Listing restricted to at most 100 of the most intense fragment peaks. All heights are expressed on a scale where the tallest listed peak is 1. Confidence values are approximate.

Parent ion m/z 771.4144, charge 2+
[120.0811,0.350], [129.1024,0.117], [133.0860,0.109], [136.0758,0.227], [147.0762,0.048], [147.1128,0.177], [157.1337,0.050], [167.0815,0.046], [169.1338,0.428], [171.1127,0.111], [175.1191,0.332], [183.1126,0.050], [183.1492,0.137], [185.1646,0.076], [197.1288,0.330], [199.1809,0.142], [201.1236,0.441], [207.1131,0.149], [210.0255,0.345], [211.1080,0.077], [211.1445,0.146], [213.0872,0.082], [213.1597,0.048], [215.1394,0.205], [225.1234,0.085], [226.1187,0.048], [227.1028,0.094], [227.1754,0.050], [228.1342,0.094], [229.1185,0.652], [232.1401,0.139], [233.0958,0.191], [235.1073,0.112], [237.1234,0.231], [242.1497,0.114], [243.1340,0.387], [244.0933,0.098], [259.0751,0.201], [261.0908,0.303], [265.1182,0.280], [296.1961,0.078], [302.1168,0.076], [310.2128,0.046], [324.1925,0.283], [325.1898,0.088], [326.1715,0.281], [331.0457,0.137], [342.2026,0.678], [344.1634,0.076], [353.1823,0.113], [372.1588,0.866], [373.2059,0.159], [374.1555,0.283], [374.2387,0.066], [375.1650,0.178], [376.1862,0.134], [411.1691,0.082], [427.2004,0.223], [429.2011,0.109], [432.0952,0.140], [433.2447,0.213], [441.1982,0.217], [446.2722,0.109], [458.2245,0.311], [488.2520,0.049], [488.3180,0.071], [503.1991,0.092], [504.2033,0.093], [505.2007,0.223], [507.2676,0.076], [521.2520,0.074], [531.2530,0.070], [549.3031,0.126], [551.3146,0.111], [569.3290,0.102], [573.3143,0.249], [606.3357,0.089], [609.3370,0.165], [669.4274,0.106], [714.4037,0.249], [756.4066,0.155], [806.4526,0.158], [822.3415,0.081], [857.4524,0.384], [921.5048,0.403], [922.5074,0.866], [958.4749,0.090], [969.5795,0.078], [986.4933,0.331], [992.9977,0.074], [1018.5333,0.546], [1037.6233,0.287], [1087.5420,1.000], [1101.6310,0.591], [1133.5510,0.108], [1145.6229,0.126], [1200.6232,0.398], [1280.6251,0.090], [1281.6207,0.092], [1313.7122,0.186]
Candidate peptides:
#1 EVLLTETFYTIGR, almost certain, 99%
Monoisotopic mass: 1540.8137 Da
Explained intensity: 29%
Source protein: Slr1951 protein (slr1951, P74513)
Protein's organism: Synechocystis sp.
Order taken from the database: E1-V2, T10-I11
Fragment annotation:
1087.5420	y9
342.2026	b3
229.1185	b2
201.1236	a2
1200.6232	y10
857.4524	y7
120.0811	immonium F
175.1191	y1
986.4933	y8
324.1925	b3-H2O
136.0758	immonium Y
1313.7122	y11
609.3370	y5
756.4066	y6
232.1401	y2
446.2722	y4
211.1080	b2-H2O

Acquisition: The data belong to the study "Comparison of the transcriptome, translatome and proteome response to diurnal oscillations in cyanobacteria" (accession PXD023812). In terms of species, the sample is from Synechocystis sp. PCC 6803 substr. GT-I. Sample conditions: strain: PCC 6803 substrain GT-I; material: cells; medium: BG-11; setting: turbidostat photobioreactor, artificial day-night light regime, 7% CO2. enzyme=trypsin. For these measurements the instrument was Q Exactive HF and fragmentation was done by HCD.